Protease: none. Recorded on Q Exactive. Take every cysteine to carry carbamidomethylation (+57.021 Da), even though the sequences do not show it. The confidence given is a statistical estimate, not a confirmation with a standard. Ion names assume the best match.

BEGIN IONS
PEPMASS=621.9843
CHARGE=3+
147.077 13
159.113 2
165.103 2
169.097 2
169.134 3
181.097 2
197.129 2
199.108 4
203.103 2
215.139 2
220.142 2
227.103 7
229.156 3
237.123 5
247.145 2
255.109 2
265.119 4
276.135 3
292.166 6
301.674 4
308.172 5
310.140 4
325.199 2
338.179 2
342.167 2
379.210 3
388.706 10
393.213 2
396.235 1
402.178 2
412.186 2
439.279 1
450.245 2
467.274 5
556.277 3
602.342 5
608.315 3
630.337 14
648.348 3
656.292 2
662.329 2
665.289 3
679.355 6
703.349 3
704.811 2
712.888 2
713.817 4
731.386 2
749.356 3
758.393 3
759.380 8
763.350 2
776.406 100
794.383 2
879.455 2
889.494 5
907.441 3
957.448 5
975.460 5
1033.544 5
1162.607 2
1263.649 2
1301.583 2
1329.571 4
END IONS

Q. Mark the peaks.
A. 147.077: y1 | 310.140: y2 | 608.315: y5 | 679.355: y6 | 776.406: y7 | 388.706: y7^2 | 889.494: y8 | 1033.544: y10 | 292.166: b2 | 393.213: b3 | 556.277: b4 | 703.349: b5 | 975.460: b8 | 662.329: y6-NH3 | 759.380: y7-NH3 | 957.448: b8-H2O | 169.097: PA internal | 237.123: TY-CO internal | 265.119: TY internal | 276.135: FQ internal | 325.199: PAR internal | 396.235: PARA internal | 412.186: TYF internal | 467.274: PARAA internal | 630.337: PARAAY internal

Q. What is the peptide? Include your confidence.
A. YKTYFQGSLPARAAYQ
Posterior probability: 0.99